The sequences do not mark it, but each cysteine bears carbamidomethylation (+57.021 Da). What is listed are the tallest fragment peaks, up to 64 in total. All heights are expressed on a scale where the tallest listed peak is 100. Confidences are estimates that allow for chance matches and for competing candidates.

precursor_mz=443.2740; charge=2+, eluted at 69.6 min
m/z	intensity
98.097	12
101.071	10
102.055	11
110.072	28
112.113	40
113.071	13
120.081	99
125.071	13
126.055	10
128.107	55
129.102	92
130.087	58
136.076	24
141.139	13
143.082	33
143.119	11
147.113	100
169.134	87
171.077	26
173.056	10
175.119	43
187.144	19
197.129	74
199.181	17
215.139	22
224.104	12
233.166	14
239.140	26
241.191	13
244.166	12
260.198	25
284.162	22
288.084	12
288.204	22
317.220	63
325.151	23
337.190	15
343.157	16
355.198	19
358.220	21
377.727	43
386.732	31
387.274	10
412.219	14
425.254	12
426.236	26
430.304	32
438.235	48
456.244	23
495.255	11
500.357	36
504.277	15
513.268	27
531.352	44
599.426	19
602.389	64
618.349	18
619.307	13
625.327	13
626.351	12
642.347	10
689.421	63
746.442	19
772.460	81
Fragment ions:
- y1, 147.113
- y1-H2O, 129.102
- a2, 169.134
- b2, 197.129
- y6, 602.389
- y7, 689.421
- y3, 317.220
- y1-NH3, 130.087
- b5-H2O, 438.235
- y5, 531.352
- a1, 112.113
- y4, 430.304
- y2, 260.198
- b5, 456.244
- TI internal, 215.139
- b3, 284.162
- y8, 746.442
- TI-CO internal, 187.144
- b4, 355.198
- b4-H2O, 337.190
- b7, 626.351
What it could be:
  [+26.0157]-LGSATIGLK (confidence 85%)
Modified residues: an acetaldehyde adduct on the N-terminus; Matched intensity: 49%; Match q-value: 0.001; Order not shown by the fragments: none

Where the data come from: The sample material stems from Bombyx mori. The sample: material: whole animal; time: pupa, day 3 post-pupation; stage: pupa. Enzymatic digestion was performed using trypsin. These are HCD spectra acquired on Orbitrap Exploris 480.